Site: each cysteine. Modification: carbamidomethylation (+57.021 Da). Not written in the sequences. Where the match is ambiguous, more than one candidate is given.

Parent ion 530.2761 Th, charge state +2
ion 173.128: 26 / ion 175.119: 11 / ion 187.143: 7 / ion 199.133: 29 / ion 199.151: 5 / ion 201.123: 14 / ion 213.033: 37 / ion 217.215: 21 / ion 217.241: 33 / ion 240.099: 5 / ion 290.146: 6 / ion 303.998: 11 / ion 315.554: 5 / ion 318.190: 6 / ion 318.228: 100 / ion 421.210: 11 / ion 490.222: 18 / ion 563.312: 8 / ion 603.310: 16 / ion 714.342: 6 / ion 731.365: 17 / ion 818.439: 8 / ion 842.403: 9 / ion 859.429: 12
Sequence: SLQQLAEDR (almost certain)
Modified residues: none; Monoisotopic mass: 1058.5356 Da; Precursor error: +1.9 ppm; Bond coverage: 6 of 8; Protein match: Spectrin alpha chain, non-erythrocytic 1 (sptan1, A0A8M9PQF2); Measured neutral mass: 1058.538 Da; Order taken from the database: S1-L2, A6-E7
Peak labels: 175.119 is y1; 290.146 is y2; 490.222 is y4; 603.310 is y5; 731.365 is y6; 859.429 is y7; 201.123 is b2; 714.342 is y6-NH3; 842.403 is y7-NH3; 421.210 is y7-H2O^2; 173.128 is a2

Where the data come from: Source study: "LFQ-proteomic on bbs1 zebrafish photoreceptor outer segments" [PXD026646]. The sample derives from Danio rerio. Recorded for this sample: material: photoreceptor outer segments (retina); genotype: wild type sibling; time: adult, 5 months; extract: sucrose gradient enriched outer segments. Protease: trypsin. For these measurements the instrument was Q Exactive HF and fragmentation was done by HCD.